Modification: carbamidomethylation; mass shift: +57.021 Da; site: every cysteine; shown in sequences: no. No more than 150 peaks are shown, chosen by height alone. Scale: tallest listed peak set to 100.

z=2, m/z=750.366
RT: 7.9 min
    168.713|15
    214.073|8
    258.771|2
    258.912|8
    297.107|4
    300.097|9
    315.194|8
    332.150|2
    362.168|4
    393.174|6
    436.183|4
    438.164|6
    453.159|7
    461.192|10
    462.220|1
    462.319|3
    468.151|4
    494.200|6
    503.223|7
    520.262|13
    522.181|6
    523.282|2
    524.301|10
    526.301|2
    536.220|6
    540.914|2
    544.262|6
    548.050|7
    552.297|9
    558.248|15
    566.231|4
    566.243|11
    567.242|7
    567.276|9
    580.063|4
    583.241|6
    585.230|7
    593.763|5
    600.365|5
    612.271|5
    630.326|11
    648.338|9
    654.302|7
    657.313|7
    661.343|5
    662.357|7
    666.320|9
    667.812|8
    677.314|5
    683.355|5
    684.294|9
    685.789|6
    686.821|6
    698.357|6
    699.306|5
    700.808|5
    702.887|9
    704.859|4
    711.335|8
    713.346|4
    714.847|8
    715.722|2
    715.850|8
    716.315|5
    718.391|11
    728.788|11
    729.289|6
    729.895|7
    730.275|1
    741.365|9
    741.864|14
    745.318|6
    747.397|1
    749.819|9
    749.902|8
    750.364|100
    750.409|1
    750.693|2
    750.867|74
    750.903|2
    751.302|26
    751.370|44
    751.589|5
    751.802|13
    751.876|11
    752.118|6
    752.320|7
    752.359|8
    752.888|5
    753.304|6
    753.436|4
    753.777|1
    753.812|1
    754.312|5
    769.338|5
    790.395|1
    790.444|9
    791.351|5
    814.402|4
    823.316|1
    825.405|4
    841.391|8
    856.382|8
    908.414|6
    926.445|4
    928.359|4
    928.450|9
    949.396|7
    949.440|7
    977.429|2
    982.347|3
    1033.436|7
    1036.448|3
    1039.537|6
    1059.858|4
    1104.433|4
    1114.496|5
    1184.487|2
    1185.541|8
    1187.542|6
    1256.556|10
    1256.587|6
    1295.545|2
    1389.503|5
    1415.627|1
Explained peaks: 315.19 y3 +APK, 926.45 y8, 1039.54 y9 +L, 520.26 y9++, 666.32 y11++ +YE, 714.85 y12++ +P, 461.19 b4, 711.34 b6 +LH, 977.43 b8 +EH, 1114.50 b9 +H, 1185.54 b10 +A, 1256.59 b11 +A, 677.31 b12++ +P, 657.31 y11-H2O++, 949.44 a8, 741.37 parent-H2O++, 741.86 parent-NH3++, 750.36 parent++, 750.87 parent++ isotope, 751.37 parent++ 2nd isotope, 751.88 parent++ 3rd isotope
Peptide: APYELHEHHAAPK
Estimated confidence: 85%
Lower-ranked matches: another sequence or form (confidence 15%)
Modifications: none
Molecular formula: C68H98N20O19
Calculated monoisotopic mass: 1498.7317 Da
Intensity explained: 37%
Bonds covered: 10 of 12
Precursor neutral mass: 1498.717 Da
Residues whose order the peaks leave open: Y3-E4, E7-H8

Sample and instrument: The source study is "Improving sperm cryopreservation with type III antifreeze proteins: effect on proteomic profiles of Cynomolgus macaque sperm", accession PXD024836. The study asks how antifreeze protein III (AFP III) protects cynomolgus macaque sperm during cryopreservation. Sperm proteomes of three groups were compared: fresh sperm, sperm frozen-thawed without AFP III, and sperm frozen-thawed with 0.1 µg/ml AFP III. The peptides result from digestion with trypsin. Data acquired on timsTOF Pro.